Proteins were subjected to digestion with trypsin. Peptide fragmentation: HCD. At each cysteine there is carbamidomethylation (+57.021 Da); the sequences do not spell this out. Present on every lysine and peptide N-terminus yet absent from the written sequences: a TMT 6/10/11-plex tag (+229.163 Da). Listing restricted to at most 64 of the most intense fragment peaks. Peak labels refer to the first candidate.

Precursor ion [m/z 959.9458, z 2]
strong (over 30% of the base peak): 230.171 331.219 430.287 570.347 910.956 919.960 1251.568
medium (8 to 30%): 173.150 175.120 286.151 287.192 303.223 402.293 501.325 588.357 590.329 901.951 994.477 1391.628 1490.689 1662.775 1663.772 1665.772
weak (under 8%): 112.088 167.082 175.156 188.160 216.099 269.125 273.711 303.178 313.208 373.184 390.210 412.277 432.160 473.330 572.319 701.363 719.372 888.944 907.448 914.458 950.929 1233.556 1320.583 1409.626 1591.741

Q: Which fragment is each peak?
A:
* 112.088 = imm(R-NH3)
* 175.120 = y1
* 216.099 = int SQ
* 230.171 = whole tag
* 286.151 = y2-NH3
* 303.178 = y2
* 303.223 = a1
* 331.219 = b1
* 373.184 = y3-NH3
* 390.210 = y3
* 402.293 = a2
* 412.277 = b2-H2O
* 430.287 = b2
* 473.330 = a3
* 501.325 = b3
* 570.347 = b4-H3PO4
* 572.319 = y5-H2O
* 590.329 = y5
* 701.363 = y6-H2O
* 719.372 = y6
* 907.448 = y8
* 910.956 = p-H3PO4++
* 914.458 = b7-H3PO4
* 994.477 = y9
* 1233.556 = y11-H2O
* 1251.568 = y11
* 1320.583 = y12-H3PO4
* 1391.628 = y13-H3PO4
* 1490.689 = y14-H3PO4

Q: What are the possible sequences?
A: TVAS(+79.97)PCSSTESLSQR
Match probability: 0.98

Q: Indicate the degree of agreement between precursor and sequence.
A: Against the calculated m/z of 959.9426, the error is +3.4 ppm.

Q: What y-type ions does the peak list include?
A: y1, y2, y3, y5, y6, y8, y9 and y11.